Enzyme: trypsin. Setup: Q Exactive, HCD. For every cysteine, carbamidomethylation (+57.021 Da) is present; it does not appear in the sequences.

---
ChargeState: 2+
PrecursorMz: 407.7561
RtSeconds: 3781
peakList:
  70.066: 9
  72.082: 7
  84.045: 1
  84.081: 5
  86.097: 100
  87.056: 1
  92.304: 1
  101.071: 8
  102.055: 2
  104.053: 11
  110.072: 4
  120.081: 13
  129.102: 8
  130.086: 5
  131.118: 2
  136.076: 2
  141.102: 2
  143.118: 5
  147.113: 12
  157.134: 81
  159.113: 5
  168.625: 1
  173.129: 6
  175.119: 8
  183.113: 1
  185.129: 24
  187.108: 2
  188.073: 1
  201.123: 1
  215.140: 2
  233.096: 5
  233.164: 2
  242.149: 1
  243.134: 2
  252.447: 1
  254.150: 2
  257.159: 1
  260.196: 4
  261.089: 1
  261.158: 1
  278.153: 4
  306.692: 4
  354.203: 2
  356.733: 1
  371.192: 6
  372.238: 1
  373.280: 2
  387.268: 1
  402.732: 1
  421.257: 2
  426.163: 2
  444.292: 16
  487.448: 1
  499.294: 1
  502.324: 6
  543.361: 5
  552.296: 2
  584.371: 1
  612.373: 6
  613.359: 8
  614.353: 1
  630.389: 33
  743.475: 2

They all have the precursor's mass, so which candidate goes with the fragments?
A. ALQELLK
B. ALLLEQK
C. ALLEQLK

It is A, ALQELLK.

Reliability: 99%
Labelled peaks:
147.113	y1 +K
260.196	y2 +L
373.280	y3 +L
502.324	y4 +E
630.389	y5 +Q
743.475	y6 +L
372.238	y6(2+)
185.129	b2 +AL
129.102	y1-18
130.086	y1-17
612.373	y5-18
613.359	y5-17
306.692	y5-18(2+)
157.134	a2
215.140	internal EL-28
242.149	internal LQ
243.134	internal EL
371.192	internal LQE
84.045	immonium E-18
84.081	immonium K-17
86.097	immonium L/I
101.071	immonium Q
102.055	immonium E